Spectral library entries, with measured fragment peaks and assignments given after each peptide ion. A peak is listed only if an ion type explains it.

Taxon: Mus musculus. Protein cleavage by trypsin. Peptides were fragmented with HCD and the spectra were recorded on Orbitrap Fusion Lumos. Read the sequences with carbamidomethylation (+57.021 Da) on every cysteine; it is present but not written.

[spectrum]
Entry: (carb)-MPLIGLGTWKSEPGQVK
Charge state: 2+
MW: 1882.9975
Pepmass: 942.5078
mz | relative abundance | ion
--- | --- | ---
147.113 | 4 | y1+
175.053 | 7 | b1+
183.149 | 9 | internal-PL-CO
211.144 | 17 | internal-PL
272.106 | 18 | b2+
283.139 | 7 | internal-PGQ
324.230 | 10 | internal-PLI
381.250 | 11 | internal-PLIG
385.191 | 17 | b3+
528.313 | 37 | y5+
693.876 | 11 | y13++
744.386 | 11 | y7+
750.417 | 9 | y14++
846.470 | 9 | y16-H2O++
855.485 | 100 | y16++
872.487 | 9 | y8+
1159.610 | 11 | y10+
1216.631 | 29 | y11+
1329.709 | 14 | y12+
1368.726 | 10 | y13-H2O+
1386.752 | 47 | y13+
1499.825 | 9 | y14+
Match confidence: fairly high